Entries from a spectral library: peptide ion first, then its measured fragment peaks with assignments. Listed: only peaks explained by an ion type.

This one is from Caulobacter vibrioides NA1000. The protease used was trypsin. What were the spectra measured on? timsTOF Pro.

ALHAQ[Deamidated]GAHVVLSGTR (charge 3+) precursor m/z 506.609
395.168 = 0.099 = HAQ[Deamidated]G internal
420.221 = 0.265 = y4
522.273 = 0.081 = b5
533.298 = 0.367 = y5
554.298 = 0.166 = y11-H2O++
563.308 = 0.216 = y11++
563.804 = 0.258 = y11++ M+1
579.279 = 0.187 = b6
632.372 = 1.000 = y6
650.328 = 0.205 = b7
731.439 = 0.615 = y7
787.376 = 0.117 = b8
996.548 = 0.092 = y10
1125.601 = 0.187 = y11
1196.641 = 0.078 = y12
How sure: firm

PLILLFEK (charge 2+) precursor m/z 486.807
258.142 = 0.082 = y2-H2O
296.231 = 0.110 = a3
423.229 = 0.228 = y3
429.768 = 0.082 = y7-NH3++
536.312 = 0.659 = y4
550.391 = 0.323 = b5
649.392 = 0.815 = y5
762.474 = 1.000 = y6
875.557 = 0.285 = y7
How sure: firm

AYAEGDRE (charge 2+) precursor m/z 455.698
207.112 = 0.027 = a2
306.143 = 0.026 = b3
338.645 = 0.027 = y6++
476.208 = 0.269 = y4
605.250 = 0.369 = y5
659.262 = 0.036 = y6-NH3
676.287 = 1.000 = y6
839.350 = 0.114 = y7
How sure: firm

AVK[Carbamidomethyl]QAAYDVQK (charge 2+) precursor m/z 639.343
279.097 = 0.030 = YD internal
285.192 = 0.025 = VK[Carbamidomethyl] internal
338.223 = 0.040 = b3-H2O
356.228 = 0.210 = b3
374.237 = 0.084 = y3
484.280 = 0.046 = b4
489.269 = 0.067 = y4
555.320 = 0.026 = b5
626.360 = 0.071 = b6
652.330 = 0.097 = y5
723.364 = 0.216 = y6
789.419 = 0.033 = b7
794.402 = 0.417 = y7
904.444 = 0.128 = b8
905.421 = 0.045 = y8-NH3
922.463 = 0.380 = y8
986.492 = 0.031 = b9-NH3
1003.512 = 0.046 = b9
1089.549 = 0.115 = y9-H2O
1107.579 = 0.886 = y9
1277.684 = 1.000 = parent
How sure: good